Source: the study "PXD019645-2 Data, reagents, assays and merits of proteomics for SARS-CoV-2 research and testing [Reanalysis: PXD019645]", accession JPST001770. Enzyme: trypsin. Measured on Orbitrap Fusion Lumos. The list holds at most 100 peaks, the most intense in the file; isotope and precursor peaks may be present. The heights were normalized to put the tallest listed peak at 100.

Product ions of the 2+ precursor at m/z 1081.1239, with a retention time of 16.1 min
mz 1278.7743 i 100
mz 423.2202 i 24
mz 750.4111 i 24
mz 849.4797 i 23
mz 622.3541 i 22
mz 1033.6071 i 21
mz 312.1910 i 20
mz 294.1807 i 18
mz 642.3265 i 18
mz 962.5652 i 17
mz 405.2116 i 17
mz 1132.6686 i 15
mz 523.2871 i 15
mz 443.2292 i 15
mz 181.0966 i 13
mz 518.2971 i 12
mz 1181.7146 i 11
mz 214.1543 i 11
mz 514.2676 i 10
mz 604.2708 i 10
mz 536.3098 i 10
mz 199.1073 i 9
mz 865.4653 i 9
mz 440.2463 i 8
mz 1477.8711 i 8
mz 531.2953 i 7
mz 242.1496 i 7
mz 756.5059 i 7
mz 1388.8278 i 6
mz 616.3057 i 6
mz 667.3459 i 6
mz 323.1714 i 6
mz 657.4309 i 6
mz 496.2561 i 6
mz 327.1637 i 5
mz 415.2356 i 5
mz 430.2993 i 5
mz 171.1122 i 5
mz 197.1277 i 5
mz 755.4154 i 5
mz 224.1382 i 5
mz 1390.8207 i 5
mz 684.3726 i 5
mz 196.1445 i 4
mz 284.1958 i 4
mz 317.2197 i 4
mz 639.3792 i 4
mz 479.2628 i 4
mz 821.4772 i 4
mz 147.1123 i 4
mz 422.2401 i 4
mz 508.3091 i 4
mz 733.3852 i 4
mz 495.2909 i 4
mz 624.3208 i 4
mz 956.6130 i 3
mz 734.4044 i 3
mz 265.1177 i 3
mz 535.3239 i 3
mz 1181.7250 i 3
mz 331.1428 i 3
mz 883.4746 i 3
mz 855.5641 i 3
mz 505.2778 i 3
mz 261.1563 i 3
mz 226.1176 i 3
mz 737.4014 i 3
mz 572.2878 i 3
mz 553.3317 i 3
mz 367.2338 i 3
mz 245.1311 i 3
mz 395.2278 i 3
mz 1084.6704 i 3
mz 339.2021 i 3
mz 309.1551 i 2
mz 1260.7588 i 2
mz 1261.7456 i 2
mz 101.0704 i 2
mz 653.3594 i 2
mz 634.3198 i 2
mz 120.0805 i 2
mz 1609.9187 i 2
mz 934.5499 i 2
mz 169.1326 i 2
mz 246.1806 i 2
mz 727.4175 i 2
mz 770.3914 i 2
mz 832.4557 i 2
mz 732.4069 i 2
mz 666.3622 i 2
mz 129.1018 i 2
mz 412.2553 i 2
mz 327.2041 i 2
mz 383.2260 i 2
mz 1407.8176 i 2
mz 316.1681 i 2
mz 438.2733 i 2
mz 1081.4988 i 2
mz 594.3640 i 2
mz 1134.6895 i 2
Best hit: QLPTLMAQPPQTVVQVLAVK 0.99
Modifications: none; Formula: C98H169N25O27S; Monoisotopic mass: 2160.2340 Da; Precursor error: -0.4 ppm; Matched intensity: 58%; Backbone bonds with an ion: 16 of 19; Order not fixed by the main ion series: Q1-L2, Q15-V16
Fragment assignments: [(147.1123, "y(1) +K"), (246.1806, "y(2) +V"), (317.2197, "y(3) +A"), (430.2993, "y(4) +L"), (657.4309, "y(6) +QV"), (855.5641, "y(8) +VV"), (956.6130, "y(9) +T"), (1084.6704, "y(10) +Q"), (1181.7250, "y(11) +P"), (1278.7743, "y(12) +P"), (1477.8711, "y(14) +AQ"), (242.1496, "b(2) +QL"), (339.2021, "b(3) +P"), (440.2463, "b(4) +T"), (553.3317, "b(5) +L"), (684.3726, "b(6) +M"), (755.4154, "b(7) +A"), (883.4746, "b(8) +Q"), (129.1018, "y(1)-18"), (1260.7588, "y(12)-18"), (1261.7456, "y(12)-17"), (1388.8278, "y(13)-18"), (224.1382, "b(2)-18"), (422.2401, "b(4)-18"), (423.2202, "b(4)-17"), (535.3239, "b(5)-18"), (536.3098, "b(5)-17"), (666.3622, "b(6)-18"), (667.3459, "b(6)-17"), (737.4014, "b(7)-18"), (865.4653, "b(8)-18"), (101.0704, "a(1)"), (214.1543, "a(2)"), (412.2553, "a(4)"), (727.4175, "a(7)"), (284.1958, "int. VLA"), (294.1807, "int. LPT-18"), (309.1551, "int. PQT-18"), (312.1910, "int. LPT"), (316.1681, "int. LMA"), (323.1714, "int. QPP"), (327.1637, "int. PQT"), (327.2041, "int. VVQ"), (331.1428, "int. MAQ"), (443.2292, "int. PTLM"), (514.2676, "int. PTLMA"), (523.2871, "int. PPQTV"), (622.3541, "int. PPQTVV"), (642.3265, "int. PTLMAQ"), (653.3594, "int. PQTVVQ")]